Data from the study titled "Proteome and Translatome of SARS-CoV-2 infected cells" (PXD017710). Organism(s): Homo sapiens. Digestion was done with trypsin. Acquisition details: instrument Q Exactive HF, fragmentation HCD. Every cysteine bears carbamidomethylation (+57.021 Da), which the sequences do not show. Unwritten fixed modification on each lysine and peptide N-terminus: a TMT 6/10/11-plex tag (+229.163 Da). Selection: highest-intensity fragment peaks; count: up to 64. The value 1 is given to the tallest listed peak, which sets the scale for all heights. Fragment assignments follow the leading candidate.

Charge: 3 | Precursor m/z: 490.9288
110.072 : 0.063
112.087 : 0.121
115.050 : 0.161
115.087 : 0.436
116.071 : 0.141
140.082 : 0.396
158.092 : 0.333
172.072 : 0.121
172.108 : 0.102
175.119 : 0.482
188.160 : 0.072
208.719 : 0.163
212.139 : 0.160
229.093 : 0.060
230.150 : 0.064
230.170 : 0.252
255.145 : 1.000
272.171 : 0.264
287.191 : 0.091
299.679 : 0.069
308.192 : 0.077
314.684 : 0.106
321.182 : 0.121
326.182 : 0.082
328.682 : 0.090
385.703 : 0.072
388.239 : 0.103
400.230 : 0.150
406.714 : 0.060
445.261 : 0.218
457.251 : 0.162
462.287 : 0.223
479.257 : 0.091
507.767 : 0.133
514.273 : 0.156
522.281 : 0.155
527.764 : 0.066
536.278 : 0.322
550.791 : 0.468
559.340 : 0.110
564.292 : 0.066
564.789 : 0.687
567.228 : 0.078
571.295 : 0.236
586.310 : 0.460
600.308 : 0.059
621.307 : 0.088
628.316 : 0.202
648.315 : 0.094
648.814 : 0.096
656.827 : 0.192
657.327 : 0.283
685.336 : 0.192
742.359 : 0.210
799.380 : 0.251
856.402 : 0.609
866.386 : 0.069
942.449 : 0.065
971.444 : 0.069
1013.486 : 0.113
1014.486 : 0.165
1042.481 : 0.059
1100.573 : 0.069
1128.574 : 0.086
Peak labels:
175.119	y1
272.171	y2
172.108	y3^2
400.230	y4
457.251	y5
514.273	y6
571.295	y7
628.316	y8
685.336	y9
742.359	y10
799.380	y11
856.402	y12
287.191	b1
388.239	b2
445.261	b3
308.192	b4^2
479.257	b10^2
507.767	b11^2
536.278	b12^2
1128.574	b13
564.789	b13^2
600.308	b14^2
158.092	y1-NH3
255.145	y2-NH3
326.182	y3-NH3
299.679	b4-NH3^2
527.764	b12-NH3^2
1100.573	a13
115.050	int(GG)
172.072	int(GGG)
229.093	int(GGGG)
112.087	Imm-R-NH3
230.170	tag ion
Proposed peptide: GTGR[Methyl]GGGGGGGGGAPR (90%)
Modified residues: methylation on R4
Elemental formula: C55[13C]4H100N23[15N]O20
Bonds covered: 15 of 15
Source protein: Serine/arginine-rich splicing factor 1 (SRSF1, Q07955)
Protein positions: 94-109
Precursor neutral mass: 1469.765 Da